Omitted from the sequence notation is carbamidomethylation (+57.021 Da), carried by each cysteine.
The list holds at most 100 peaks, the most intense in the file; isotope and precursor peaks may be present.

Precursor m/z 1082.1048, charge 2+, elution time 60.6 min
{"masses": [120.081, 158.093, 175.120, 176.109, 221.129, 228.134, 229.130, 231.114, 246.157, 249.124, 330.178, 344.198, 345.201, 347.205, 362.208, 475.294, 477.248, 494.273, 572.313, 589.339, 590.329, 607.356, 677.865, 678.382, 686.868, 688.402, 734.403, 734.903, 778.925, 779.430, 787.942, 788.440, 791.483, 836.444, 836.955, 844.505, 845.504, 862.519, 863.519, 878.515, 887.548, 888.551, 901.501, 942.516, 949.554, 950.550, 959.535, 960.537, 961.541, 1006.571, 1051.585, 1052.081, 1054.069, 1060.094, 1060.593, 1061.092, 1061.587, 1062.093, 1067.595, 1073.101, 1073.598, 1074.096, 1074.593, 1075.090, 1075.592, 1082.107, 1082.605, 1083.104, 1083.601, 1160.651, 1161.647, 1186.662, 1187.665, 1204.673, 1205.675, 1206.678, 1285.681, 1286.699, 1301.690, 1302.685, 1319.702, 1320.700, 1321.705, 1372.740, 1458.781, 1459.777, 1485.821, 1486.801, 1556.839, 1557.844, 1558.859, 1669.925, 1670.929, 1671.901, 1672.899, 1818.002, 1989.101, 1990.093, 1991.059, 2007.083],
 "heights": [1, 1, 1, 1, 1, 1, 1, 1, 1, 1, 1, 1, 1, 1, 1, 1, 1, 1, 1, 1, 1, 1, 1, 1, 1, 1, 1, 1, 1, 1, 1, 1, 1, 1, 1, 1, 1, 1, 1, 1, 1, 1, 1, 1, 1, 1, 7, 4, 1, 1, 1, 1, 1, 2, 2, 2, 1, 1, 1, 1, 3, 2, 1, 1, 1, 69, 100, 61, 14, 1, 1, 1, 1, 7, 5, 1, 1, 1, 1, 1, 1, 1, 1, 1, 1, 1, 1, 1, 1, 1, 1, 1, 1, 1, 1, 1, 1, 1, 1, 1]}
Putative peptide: FTILNVRDPTGASIALFTAR 99%
PTMs: none; Elemental formula: C98H159N27O28; Theoretical neutral mass: 2162.1848 Da; Mass error: +4.7 ppm; Matched intensity: 96%; From protein: Tyrosine-protein phosphatase non-receptor type 9 (PTPN9, P43378); Protein positions: 96-115; Organism: Homo sapiens; Residues the ladder does not order: F1-T2, P9-T10
Fragment ions:
120.081	imm. F
158.093	y1-17
175.120	y1
221.129	a2
228.134	internal-LN
229.130	y2-17
231.114	b2-18
246.157	y2
249.124	b2
330.178	y3-17
344.198	b3-18
345.201	b3-18 13C
347.205	y3
362.208	b3
475.294	b4
477.248	y4-17
494.273	y4
572.313	b5-17
589.339	b5
590.329	y5-17
607.356	y5
677.865	b13-18^2+
678.382	y6
686.868	b13^2+
688.402	b6
734.403	b14-18^2+
734.903	b14-17^2+
778.925	b15^2+
779.430	b15^2+ 13C
787.942	y15^2+
788.440	y15^2+ 13C
791.483	y7
836.444	y16-17^2+
844.505	b7
845.504	b7 13C
878.515	y8
901.501	y17^2+
942.516	b8-17
949.554	y9
950.550	y9 13C
959.535	b8
960.537	b8 13C
961.541	b8 13C2
1006.571	y10
1073.101	p-18^2+
1073.598	p-17^2+
1074.096	p-17^2+ 13C
1074.593	p-17^2+ 13C2
1075.090	p-17^2+ 13C3
1082.107	p^2+
1082.605	p^2+ 13C
1083.104	p^2+ 13C2
1083.601	p^2+ 13C3
1186.662	y12-18
1187.665	y12-18 13C
1204.673	y12
1205.675	y12 13C
1206.678	y12 13C2
1285.681	b12
1301.690	y13-18
1302.685	y13-17
1319.702	y13
1320.700	y13 13C
1321.705	y13 13C2
1372.740	b13
1458.781	y14-17
1459.777	y14-17 13C
1485.821	b14
1556.839	b15
1557.844	y15-17
1558.859	y15-17 13C
1669.925	b16
1670.929	b16 13C
1671.901	y16-17
1672.899	y16-17 13C
1989.101	b19
1990.093	b19 13C

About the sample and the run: Material from Homo sapiens was analysed. The protease used was trypsin. Fragmentation method: HCD.